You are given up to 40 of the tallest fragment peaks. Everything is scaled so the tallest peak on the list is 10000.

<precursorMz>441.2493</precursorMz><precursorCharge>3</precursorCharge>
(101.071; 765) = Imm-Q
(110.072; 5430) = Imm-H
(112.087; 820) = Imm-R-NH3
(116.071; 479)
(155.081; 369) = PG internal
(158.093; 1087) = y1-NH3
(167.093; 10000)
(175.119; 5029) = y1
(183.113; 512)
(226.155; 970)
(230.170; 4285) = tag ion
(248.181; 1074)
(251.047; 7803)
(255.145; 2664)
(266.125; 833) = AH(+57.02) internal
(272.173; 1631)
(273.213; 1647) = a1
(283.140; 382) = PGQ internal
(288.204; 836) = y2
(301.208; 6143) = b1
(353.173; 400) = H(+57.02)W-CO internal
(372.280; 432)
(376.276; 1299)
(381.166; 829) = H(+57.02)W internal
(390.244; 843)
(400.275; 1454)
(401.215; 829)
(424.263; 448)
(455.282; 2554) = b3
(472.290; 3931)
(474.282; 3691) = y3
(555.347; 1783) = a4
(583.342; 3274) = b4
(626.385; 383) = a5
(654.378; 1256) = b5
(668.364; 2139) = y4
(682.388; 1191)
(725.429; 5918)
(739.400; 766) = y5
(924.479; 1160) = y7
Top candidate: (+229.16)-APGQAH(+57.02)WLR
Assignment confidence: high, 90%
Next best: none close
Chemical formula: C57[13C]4H93N18[15N]O14; Calculated monoisotopic mass: 1320.7254 Da; Explained intensity: 53%; Backbone bonds with an ion: 8 of 8; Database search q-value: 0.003; From protein: Ephrin type-B receptor 4 (EPHB4, P54760); Neutral mass: 1320.726 Da

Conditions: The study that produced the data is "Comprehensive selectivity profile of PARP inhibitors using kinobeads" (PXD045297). The sample was obtained from Homo sapiens. Lysate mix (HEK293, K-562, placenta, HepG2) incubated with kinobeads and inhibitor dose series (30 uM start, 5-fold dilution); TMT labelled, no offline fractionation, Orbitrap LC-MS/MS. Experimental condition: material: lysate mix of HEK293, K-562, HepG2 cells and placenta; method: kinobeads pull-down, TMT labelled. Enzyme used for proteolysis: trypsin.